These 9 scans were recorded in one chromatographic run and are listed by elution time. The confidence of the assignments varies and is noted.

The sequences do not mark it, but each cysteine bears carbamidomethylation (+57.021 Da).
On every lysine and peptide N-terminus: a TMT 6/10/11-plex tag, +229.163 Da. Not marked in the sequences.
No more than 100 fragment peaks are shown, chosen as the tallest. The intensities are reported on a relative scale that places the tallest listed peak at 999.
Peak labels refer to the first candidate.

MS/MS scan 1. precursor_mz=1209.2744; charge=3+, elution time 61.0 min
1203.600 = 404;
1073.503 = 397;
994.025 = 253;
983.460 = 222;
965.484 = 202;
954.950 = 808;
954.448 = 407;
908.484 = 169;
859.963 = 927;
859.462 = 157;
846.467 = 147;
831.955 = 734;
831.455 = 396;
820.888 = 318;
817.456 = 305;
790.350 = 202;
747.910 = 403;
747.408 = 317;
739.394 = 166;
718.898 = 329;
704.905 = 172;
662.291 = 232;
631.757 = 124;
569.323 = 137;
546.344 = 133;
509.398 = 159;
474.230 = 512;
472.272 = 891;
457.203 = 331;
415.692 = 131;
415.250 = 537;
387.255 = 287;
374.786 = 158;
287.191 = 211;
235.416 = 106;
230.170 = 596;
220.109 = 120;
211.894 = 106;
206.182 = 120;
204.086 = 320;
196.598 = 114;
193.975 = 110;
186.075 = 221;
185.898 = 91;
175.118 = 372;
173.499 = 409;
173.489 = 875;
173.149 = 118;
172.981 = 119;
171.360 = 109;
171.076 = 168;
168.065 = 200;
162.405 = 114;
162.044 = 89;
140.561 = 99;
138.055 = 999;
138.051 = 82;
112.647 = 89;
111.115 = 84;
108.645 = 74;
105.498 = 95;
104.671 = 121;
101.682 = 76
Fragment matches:
- y1, 175.118
- y4, 474.230
- y6, 662.291
- y7, 790.350
- y10, 1073.503
- y17++, 820.888
- y20++, 954.448
- b1, 287.191
- b3, 415.250
- b4, 472.272
- b5, 569.323
- b7, 739.394
- b9, 965.484
- b12++, 718.898
- b13++, 747.408
- b15++, 831.455
- b16++, 859.963
- b17++, 908.484
- y4-NH3, 457.203
- a3, 387.255
- precursor-NH3+++, 1203.600
- internal P(ox)G, 171.076
- whole tag, 230.170
- b13++ iso1, 747.910
- b15++ iso1, 831.955
- y20++ iso1, 954.950
Top candidate: GGAGPP(ox)GPEGGKGPAGPP(ox)GPP(ox)GAAGTP(ox)GLQGMP(ox)GER (35%)

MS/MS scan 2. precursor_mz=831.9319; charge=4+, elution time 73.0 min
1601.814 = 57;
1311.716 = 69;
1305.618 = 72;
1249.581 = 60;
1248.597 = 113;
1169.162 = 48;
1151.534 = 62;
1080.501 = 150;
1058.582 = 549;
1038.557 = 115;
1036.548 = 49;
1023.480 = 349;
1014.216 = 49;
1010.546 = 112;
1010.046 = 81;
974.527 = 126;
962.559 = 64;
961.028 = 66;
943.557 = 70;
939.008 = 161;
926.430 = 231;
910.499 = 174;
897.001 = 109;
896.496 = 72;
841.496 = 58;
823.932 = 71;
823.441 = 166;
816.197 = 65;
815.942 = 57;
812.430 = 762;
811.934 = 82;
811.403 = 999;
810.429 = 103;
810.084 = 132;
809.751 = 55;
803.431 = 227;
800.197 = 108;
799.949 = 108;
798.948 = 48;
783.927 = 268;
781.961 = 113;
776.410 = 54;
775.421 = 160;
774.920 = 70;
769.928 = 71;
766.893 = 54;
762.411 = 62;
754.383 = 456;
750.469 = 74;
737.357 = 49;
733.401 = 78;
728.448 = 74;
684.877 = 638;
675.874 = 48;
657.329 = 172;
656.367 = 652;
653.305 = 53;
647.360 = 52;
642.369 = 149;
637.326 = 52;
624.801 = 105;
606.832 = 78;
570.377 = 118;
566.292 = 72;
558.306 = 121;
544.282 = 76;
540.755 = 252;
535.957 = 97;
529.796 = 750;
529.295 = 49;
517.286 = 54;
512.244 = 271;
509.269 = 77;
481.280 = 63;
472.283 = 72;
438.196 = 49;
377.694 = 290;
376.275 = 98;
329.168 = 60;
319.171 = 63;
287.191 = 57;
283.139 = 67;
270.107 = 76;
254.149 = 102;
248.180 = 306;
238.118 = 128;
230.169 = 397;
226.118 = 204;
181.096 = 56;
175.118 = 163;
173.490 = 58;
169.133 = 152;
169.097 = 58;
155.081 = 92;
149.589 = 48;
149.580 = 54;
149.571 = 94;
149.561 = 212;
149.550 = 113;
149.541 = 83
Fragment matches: no assignments
Top candidate: none found

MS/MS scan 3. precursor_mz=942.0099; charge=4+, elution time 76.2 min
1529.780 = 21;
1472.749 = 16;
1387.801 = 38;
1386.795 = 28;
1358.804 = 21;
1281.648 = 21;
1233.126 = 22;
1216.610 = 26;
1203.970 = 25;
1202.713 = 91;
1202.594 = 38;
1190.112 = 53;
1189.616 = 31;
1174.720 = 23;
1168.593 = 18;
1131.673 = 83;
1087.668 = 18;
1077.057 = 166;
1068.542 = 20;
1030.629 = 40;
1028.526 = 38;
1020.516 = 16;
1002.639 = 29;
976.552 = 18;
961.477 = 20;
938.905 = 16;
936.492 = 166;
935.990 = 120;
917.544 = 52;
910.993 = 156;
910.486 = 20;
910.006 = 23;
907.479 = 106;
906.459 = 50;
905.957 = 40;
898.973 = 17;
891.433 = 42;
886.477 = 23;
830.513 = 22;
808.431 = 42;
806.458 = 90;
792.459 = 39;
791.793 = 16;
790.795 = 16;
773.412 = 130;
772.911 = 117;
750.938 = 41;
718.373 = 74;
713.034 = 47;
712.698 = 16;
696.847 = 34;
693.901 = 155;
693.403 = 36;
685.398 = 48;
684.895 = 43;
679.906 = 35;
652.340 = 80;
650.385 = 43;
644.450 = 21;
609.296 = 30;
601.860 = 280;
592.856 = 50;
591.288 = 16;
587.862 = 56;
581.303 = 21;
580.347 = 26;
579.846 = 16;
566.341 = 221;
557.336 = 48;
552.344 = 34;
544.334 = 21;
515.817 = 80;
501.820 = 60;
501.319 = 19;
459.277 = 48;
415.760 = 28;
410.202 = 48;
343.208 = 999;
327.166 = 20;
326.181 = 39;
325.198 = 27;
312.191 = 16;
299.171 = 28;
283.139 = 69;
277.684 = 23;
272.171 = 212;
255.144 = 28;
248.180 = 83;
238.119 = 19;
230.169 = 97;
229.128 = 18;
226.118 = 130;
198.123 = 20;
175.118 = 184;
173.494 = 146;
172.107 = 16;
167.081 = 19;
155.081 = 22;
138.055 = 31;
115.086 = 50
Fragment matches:
- y1, 175.118
- y3, 343.208
- y3++, 172.107
- y6, 652.340
- y14++, 772.911
- y17++, 907.479
- y18++, 935.990
- y20++, 1028.526
- y21++, 1077.057
- y21+++, 718.373
- y23++, 1189.616
- y24++, 1233.126
- y25++, 1281.648
- b2, 644.450
- b4, 830.513
- b4++, 415.760
- b5, 917.544
- b5++, 459.277
- b6, 1030.629
- b6++, 515.817
- b7, 1131.673
- b7++, 566.341
- b8, 1202.713
- b8++, 601.860
- b9++, 650.385
- b10, 1386.795
- b10++, 693.901
- b12++, 806.458
- y2-NH3, 229.128
- y3-H2O, 325.198
- y3-NH3, 326.181
- y11-NH3, 1216.610
- y17-NH3++, 898.973
- y21-NH3++, 1068.542
- b7-H2O++, 557.336
- b8-H2O++, 592.856
- b10-H2O++, 684.895
- a6, 1002.639
- a8, 1174.720
- a10, 1358.804
- internal PG, 155.081
- internal PQ-CO, 198.123
- internal PQ, 226.118
- internal QPG, 283.139
- internal PLT, 312.191
- internal GPTA, 327.166
- internal PSPQ, 410.202
- whole tag, 230.169
- b10-H2O++ iso1, 685.398
- y14++ iso1, 773.412
- y18++ iso1, 936.492
- y23++ iso1, 1190.112
- b10 iso1, 1387.801
Top candidate: GKGESLTAPSPQPGQGPTAPLTPAQERPPDPAR selected as M+1 (99%)

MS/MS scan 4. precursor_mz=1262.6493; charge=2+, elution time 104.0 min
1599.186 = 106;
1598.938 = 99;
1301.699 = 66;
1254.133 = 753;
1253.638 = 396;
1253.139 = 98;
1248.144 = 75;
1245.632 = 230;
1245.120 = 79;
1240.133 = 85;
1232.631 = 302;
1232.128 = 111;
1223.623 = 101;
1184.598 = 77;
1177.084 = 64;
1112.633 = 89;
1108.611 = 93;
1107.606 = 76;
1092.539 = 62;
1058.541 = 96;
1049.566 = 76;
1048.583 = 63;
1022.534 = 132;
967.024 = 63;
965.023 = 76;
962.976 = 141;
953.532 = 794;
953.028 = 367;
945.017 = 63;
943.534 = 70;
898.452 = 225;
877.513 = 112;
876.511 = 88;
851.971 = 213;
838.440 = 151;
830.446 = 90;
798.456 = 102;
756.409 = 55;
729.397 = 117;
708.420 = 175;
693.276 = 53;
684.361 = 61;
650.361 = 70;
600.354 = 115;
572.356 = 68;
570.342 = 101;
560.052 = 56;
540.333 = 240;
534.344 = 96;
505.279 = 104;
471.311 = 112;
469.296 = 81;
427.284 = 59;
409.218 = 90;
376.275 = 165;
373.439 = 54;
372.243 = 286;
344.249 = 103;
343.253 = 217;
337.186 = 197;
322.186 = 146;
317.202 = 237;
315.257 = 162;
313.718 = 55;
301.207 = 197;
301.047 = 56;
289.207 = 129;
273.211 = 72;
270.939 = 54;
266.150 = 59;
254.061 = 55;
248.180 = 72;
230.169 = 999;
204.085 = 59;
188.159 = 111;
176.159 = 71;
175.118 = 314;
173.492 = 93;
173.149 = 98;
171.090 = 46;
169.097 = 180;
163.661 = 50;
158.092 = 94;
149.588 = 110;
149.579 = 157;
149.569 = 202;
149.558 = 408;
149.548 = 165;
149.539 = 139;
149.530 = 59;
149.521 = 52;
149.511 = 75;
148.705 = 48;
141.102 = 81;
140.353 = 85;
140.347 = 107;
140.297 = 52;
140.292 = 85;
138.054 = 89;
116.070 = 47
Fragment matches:
- y1, 175.118
- y2, 322.186
- y3, 409.218
- y5, 650.361
- y7, 838.440
- b1, 343.253
- b2, 471.311
- b3, 600.354
- b4, 729.397
- b5, 830.446
- b6, 943.534
- y1-NH3, 158.092
- a1, 315.257
- a3, 572.356
- precursor-H2O++, 1253.139
- precursor-NH3++, 1253.638
- whole tag, 230.169
- precursor-NH3++ iso1, 1254.133
Top candidate: LQEETLQREEAESTLQSFR selected as M+1 (95%)

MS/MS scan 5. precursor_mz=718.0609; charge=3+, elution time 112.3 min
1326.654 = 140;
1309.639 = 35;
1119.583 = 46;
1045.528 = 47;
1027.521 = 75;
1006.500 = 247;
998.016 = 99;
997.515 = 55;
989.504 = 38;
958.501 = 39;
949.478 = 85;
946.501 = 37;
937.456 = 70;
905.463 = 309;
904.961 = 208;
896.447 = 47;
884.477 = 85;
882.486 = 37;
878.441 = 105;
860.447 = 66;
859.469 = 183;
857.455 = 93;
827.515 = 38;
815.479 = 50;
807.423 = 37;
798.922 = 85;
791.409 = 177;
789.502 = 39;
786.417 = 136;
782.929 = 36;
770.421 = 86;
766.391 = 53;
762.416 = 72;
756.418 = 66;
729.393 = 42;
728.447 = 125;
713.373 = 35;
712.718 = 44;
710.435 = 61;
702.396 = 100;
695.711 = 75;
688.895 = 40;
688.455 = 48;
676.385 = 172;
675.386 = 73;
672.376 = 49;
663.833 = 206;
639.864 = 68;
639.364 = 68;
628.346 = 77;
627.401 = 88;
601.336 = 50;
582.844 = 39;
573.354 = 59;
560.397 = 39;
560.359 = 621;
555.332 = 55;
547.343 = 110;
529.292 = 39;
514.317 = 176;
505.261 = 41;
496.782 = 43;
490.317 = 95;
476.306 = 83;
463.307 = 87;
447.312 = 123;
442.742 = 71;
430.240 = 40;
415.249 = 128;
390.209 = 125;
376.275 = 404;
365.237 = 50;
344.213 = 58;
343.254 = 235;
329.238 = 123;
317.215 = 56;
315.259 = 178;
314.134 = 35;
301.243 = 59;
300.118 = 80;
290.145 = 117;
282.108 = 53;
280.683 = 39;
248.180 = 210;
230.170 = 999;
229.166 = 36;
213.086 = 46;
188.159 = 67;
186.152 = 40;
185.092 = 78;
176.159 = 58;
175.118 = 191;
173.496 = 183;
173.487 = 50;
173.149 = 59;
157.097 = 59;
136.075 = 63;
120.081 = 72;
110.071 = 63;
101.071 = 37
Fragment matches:
- y1, 376.275
- y3++, 317.215
- y6++, 496.782
- y11++, 798.922
- y13++, 904.961
- b1, 343.254
- b3, 555.332
- b5, 770.421
- y13-NH3++, 896.447
- a1, 315.259
- F immonium, 120.081
- whole tag, 230.170
- y13++ iso1, 905.463
Top candidate: LPDTNLFETEETRK selected as M+1 (40%)

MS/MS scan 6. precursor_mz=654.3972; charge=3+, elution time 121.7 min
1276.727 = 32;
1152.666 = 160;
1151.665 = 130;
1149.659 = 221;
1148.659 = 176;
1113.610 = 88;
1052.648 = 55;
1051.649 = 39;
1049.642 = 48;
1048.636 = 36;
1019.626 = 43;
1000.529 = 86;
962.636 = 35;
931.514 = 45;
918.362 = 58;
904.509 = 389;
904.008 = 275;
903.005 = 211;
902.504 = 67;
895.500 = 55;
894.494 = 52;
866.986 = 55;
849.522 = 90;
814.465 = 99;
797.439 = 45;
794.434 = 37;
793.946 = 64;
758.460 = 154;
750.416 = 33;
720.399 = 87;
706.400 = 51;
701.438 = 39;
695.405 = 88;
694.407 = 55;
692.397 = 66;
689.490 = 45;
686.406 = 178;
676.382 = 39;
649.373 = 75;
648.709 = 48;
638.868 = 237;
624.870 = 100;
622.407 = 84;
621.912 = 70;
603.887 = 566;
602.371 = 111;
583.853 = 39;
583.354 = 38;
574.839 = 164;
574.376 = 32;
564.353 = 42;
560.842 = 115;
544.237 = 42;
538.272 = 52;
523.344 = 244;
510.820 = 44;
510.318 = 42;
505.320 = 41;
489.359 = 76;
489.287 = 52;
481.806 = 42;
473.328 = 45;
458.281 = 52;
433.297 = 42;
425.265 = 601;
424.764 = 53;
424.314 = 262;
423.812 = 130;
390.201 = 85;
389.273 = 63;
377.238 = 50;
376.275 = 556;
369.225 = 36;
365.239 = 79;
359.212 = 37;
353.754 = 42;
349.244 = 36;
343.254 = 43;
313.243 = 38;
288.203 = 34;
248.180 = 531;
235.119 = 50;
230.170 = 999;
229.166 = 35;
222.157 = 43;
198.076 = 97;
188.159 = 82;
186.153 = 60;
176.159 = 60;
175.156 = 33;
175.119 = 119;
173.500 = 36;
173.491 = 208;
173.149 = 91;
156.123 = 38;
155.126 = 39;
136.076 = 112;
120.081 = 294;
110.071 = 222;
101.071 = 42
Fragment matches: no assignments
Top candidate: unidentified

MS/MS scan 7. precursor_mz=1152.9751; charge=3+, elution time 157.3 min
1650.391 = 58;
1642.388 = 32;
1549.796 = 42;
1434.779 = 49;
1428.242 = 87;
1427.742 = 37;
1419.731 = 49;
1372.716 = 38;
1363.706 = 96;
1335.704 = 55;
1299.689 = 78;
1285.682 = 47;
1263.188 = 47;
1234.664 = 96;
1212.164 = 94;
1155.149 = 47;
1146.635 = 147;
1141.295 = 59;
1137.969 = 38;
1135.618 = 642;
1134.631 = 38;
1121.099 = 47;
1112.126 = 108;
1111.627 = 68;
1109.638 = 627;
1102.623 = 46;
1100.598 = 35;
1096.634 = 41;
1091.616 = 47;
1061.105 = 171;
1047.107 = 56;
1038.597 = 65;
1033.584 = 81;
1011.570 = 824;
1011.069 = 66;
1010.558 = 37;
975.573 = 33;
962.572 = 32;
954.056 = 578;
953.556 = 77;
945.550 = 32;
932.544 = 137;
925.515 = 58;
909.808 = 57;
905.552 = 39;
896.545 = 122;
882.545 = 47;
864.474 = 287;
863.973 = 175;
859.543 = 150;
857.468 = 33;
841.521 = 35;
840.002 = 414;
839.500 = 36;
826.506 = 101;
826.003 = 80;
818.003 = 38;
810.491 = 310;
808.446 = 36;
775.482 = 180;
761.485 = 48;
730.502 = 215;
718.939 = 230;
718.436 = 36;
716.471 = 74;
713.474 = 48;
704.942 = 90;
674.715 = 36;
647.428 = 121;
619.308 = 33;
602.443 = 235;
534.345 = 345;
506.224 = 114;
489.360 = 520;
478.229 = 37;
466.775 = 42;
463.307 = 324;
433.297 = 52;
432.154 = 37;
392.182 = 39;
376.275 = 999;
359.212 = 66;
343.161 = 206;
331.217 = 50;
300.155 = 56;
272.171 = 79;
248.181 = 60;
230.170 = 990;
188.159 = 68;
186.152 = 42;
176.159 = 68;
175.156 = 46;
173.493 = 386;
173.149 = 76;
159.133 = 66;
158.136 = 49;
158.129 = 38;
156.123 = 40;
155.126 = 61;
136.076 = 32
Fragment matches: no assignments
Top candidate: unassigned

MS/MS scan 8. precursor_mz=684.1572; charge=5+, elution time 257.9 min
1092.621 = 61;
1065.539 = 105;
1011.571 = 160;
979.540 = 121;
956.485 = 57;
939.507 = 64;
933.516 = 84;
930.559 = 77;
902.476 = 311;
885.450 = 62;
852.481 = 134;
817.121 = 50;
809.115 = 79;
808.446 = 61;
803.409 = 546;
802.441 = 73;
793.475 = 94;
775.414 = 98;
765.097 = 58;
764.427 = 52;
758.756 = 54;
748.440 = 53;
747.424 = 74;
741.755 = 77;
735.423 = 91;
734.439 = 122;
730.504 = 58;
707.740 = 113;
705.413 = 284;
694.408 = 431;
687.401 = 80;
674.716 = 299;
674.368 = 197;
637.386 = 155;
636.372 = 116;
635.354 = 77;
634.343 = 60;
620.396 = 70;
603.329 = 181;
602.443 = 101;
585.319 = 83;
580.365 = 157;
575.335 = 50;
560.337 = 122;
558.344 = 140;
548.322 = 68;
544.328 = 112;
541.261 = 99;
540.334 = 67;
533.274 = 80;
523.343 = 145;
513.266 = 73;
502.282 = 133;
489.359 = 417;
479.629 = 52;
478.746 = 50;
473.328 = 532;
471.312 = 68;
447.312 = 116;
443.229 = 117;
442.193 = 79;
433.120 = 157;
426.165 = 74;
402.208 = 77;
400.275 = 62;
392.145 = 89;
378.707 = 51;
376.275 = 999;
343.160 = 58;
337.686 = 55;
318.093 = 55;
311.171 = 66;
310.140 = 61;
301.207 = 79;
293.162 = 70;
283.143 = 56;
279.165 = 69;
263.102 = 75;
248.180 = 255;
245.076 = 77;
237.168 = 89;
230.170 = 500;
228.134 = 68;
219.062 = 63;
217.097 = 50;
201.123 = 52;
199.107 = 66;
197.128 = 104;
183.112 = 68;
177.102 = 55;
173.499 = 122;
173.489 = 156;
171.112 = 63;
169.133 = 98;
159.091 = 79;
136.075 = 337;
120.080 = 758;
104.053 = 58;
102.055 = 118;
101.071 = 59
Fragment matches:
- y1, 376.275
- y2, 523.343
- y3, 580.365
- y4, 637.386
- y5, 694.408
- y6, 793.475
- y8, 979.540
- y9, 1092.621
- b1, 301.207
- b3, 502.282
- b4, 603.329
- b5, 674.368
- b6, 803.409
- b7, 902.476
- b8, 1065.539
- b4-H2O, 585.319
- b7-NH3, 885.450
- a4, 575.335
- a6, 775.414
- internal ENV, 343.160
- internal FDE, 392.145
- internal YFD, 426.165
- internal PTEN, 442.193
- internal PTENV, 541.261
- Q immonium, 101.071
- E immonium, 102.055
- F immonium, 120.080
- Y immonium, 136.075
- whole tag, 230.170
Top candidate: ASNTAEVYFDEVQVPTENVLGEVGGGFK selected as M+2 (98%)
Protein's organism: Sus scrofa

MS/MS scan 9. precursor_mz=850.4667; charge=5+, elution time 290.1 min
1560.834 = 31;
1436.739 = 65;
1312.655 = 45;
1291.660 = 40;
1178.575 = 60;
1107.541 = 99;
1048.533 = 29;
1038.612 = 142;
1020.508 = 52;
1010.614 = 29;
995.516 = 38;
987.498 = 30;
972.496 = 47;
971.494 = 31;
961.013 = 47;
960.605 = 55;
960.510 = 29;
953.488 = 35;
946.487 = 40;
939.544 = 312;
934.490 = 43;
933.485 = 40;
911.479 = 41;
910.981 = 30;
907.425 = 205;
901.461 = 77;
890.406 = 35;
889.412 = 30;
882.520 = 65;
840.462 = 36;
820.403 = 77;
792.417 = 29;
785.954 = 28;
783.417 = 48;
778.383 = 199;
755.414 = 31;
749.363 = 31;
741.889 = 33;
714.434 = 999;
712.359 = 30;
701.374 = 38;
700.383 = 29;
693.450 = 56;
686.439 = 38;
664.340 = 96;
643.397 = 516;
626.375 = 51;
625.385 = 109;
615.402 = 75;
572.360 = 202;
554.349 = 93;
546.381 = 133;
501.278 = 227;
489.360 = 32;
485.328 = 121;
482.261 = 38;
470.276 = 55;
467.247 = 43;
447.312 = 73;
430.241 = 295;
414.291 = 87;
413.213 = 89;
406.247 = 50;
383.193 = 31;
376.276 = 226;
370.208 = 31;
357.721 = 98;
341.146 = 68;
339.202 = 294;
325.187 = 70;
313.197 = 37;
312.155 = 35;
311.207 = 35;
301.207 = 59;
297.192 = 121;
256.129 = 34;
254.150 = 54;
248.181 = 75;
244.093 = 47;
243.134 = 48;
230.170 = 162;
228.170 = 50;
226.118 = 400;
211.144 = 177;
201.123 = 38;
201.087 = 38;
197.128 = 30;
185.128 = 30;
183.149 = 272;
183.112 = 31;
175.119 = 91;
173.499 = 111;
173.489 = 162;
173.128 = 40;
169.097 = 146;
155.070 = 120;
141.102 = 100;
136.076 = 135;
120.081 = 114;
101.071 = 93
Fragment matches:
- y1, 175.119
- y4, 430.241
- y5, 501.278
- y6, 664.340
- y7, 778.383
- y8, 907.425
- y9, 1020.508
- y10, 1107.541
- y11, 1178.575
- y12, 1291.660
- y15, 1560.834
- b1, 301.207
- b2, 414.291
- b3, 485.328
- b4, 572.360
- b5, 643.397
- b6, 714.434
- b8, 882.520
- b9, 939.544
- b10, 1038.612
- y4-NH3, 413.213
- y8-H2O, 889.412
- y8-NH3, 890.406
- y18-NH3++, 934.490
- b4-H2O, 554.349
- b5-H2O, 625.385
- a5, 615.402
- a6, 686.439
- a10, 1010.614
- internal AP-CO, 141.102
- internal AP, 169.097
- internal SL-CO, 173.128
- internal SL-H2O, 183.112
- internal PL-CO, 183.149
- internal LA, 185.128
- internal VP, 197.128
- internal SL, 201.123
- internal PL, 211.144
- internal QP, 226.118
- internal LE, 243.134
- internal QD, 244.093
- internal GVP, 254.150
- internal PAS, 256.129
- internal LPN, 325.187
- internal PLQ, 339.202
- internal PQD, 341.146
- Q immonium, 101.071
- F immonium, 120.081
- Y immonium, 136.076
- whole tag, 230.170
Top candidate: ALASAAPAGVPLQPQDLEFTRLPNGLVIASLENYAPASR selected as M+1 (60%) / ALASAAPAGVPLQPQDLEFTRLPN(deam)GLVIASLENYAPASR (25%)
The extra dalton could be deamidation or an isotope peak.

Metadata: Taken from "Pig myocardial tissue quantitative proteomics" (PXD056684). Origin (species): Sus scrofa domesticus. Sample conditions: strain: Large White; material: myocardial tissue. The digest was prepared with trypsin. The mass spectrometer used was Orbitrap Fusion, with HCD as the fragmentation method.